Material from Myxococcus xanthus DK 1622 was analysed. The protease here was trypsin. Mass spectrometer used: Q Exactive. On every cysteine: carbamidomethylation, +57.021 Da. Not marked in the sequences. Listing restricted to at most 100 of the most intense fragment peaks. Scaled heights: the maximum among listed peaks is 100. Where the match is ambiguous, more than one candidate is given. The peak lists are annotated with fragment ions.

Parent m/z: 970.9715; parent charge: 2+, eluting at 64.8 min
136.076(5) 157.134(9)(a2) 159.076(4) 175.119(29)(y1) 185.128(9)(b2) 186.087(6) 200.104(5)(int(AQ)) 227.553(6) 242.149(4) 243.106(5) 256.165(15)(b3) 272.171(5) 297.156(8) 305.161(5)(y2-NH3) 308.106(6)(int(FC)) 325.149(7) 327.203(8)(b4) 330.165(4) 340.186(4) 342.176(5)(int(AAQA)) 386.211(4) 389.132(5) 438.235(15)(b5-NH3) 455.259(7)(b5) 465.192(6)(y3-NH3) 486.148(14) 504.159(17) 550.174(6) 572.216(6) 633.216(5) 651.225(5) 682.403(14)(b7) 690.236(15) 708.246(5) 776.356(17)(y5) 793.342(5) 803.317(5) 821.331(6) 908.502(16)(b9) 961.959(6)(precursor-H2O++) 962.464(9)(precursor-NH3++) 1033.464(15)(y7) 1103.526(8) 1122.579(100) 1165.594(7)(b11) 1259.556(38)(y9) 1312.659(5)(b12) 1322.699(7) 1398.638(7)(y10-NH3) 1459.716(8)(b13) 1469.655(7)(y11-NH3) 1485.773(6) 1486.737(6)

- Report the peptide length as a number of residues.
  16 residues long.

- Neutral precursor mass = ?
  Take the m/z, subtract 1.00728, multiply what remains by 2, and you get 1939.928 Da.

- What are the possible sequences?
  ALAAQARPEQEFFCFR
Chance of being right: 99%

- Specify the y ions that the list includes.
  y1, y5, y7 and y9.

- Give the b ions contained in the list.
  b2, b3, b4, b5, b7, b9, b11, b12 and b13.